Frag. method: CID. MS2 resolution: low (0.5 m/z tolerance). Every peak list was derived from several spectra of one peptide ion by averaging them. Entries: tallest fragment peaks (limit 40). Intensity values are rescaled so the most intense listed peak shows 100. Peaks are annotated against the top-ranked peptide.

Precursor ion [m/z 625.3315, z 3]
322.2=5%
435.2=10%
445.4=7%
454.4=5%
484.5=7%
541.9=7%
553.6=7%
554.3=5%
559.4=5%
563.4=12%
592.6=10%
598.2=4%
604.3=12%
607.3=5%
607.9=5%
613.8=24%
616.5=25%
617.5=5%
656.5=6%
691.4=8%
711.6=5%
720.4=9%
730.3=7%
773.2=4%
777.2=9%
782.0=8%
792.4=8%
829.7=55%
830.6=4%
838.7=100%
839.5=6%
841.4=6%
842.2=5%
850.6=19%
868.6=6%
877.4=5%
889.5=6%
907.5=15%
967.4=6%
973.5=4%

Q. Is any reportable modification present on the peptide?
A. Yes, oxidation on M15.

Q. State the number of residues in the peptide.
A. Length: 16 residues.

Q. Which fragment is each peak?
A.
322.2  y2 +M(ox)R
435.2  y3 +L
563.4  y4 +Q
691.4  y5 +Q
792.4  y6 +T
907.5  y7 +D
454.4  y7²⁺
782.0  y13²⁺
838.7  y14²⁺ +L
554.3  b5
868.6  b8 +ADQ
484.5  b9²⁺ +V
541.9  b10²⁺ +D
656.5  b12²⁺ +TQ
720.4  b13²⁺ +Q
777.2  b14²⁺ +L
850.6  b15²⁺ +M(ox)
889.5  y7-H2O
616.5  y10-H2O²⁺
829.7  y14-H2O²⁺
592.6  b11²⁺ or y15³⁺

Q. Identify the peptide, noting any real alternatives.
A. VVLNKADQVDTQQLM(ox)R (prob. 0.99)

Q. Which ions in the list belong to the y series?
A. y2, y3, y4, y5, y6, y7, y13 and y14.

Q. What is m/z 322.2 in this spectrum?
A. m/z 322.2 is labelled y2, which refers to the last 2 residues (MR), charge 1+.